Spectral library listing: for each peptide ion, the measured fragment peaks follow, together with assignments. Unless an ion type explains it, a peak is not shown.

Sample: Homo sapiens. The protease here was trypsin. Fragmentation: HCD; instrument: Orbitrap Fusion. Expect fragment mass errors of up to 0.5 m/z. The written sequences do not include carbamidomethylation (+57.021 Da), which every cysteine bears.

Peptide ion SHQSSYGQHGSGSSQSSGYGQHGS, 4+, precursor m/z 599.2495
136.00 | 743 (imm. Y)
225.08 | 824 (b2)
353.03 | 565 (b3)
485.16 | 612 (y5)
563.92 | 276 (b17³⁺)
578.87 | 304 (b11²⁺)
595.03 | 680 (precursor-H2O⁴⁺)
607.39 | 266 (b12²⁺)
650.94 | 999 (b13²⁺)
705.39 | 790 (y7)
706.49 | 314 (y7 M+1)
792.44 | 603 (y8)
802.17 | 398 (b16²⁺)
857.16 | 260 (b8-H2O)
879.36 | 398 (y9)
Chance of being right: 99%